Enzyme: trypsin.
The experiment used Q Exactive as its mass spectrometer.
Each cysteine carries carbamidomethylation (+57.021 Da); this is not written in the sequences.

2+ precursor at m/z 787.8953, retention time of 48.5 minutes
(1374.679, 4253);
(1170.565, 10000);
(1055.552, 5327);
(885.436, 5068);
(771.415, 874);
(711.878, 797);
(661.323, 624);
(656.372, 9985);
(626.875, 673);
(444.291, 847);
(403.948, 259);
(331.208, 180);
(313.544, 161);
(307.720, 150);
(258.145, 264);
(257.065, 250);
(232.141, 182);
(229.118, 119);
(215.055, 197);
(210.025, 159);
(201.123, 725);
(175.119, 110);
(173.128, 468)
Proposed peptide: SIGFDGLNDPDIVGR, firm, 99%
PTMs: none
Error: +1.5 ppm
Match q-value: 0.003
Measured neutral mass: 1573.776 Da
Cleavage: one end was not made by the enzyme
Annotated peaks:
  173.128 a2
  175.119 y1
  201.123 b2
  229.118 internal DI
  232.141 y2
  258.145 b3
  331.208 y3
  444.291 y4
  656.372 y6
  885.436 y8
  1055.552 y10
  1170.565 y11
  1374.679 y13